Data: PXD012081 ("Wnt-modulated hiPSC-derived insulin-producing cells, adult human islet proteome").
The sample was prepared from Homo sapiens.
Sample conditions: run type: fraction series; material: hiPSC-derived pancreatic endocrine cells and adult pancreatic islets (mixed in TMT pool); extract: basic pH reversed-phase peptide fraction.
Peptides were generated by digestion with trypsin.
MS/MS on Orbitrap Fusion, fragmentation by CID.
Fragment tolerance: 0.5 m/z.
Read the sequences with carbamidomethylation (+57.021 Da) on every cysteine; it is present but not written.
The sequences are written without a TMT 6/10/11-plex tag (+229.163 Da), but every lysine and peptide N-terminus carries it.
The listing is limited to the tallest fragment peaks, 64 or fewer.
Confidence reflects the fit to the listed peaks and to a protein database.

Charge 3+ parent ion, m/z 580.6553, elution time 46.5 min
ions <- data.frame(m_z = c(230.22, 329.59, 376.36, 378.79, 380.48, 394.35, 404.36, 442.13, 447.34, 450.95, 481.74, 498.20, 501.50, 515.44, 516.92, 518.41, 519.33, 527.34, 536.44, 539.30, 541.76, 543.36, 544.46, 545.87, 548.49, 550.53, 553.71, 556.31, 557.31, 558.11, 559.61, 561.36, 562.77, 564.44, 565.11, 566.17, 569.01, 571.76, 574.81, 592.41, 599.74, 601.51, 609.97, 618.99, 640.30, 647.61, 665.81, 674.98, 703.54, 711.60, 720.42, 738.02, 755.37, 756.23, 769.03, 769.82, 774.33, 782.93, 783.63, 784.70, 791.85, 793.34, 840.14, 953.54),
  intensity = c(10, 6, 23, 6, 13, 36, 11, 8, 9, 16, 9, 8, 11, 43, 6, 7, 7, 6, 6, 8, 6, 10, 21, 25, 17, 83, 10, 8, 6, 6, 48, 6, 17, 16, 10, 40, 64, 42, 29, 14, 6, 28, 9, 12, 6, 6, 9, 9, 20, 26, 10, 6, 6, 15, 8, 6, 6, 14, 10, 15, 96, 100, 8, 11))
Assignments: 539.30 -> y4; 640.30 -> y5; 953.54 -> y8; 720.42 -> y10++; 394.35 -> b3++; 450.95 -> b4++; 515.44 -> b5++; 601.51 -> b7++; 674.98 -> b8++; 703.54 -> b9++; 783.63 -> b10++; 592.41 -> b7-H2O++; 574.81 -> parent-H2O+++
Proposed peptide: AKELEATFGCR (firm, 99%)
Mods: only the fixed ones | Elemental formula: C70[13C]8H128N18[15N]2O22S | Calculated mass: 1738.9442 Da | Precursor error: -0.1 ppm | Bonds covered: 9 of 10 | Order not shown by the fragments: K2-E3